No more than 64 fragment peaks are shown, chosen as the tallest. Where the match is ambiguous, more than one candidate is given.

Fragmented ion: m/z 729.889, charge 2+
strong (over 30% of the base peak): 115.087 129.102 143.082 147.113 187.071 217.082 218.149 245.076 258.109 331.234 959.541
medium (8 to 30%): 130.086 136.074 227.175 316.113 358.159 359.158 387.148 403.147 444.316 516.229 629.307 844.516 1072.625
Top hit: AADELDADTLLLAK, 99%
Elemental formula: C63H107N15O24 | Theoretical neutral mass: 1457.7613 Da | Matched intensity: 95% | Bonds covered: 9 of 13 | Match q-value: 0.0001 | Observed mass: 1457.763 Da | Order taken from the database: A7-L10
What each peak is: a2 (115.087), y1-H2O (129.102), y1-NH3 (130.086), b2 (143.082), y1 (147.113), int. AD (187.071), int. DT (217.082), y2 (218.149), int. LL (227.175), int. DE (245.076), b3 (258.109), int. ADE (316.113), y3 (331.234), int. DEL (358.159), a4 (359.158), b4 (387.148), int. DADT (403.147), y4 (444.316), y8 (844.516), y9 (959.541), y10 (1072.625)

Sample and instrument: The analysed material came from Microbacterium sp. LEw-1055. Sample details: strain: Viu22. Protein digestion was performed with trypsin. Acquisition instrument: Q Exactive HF.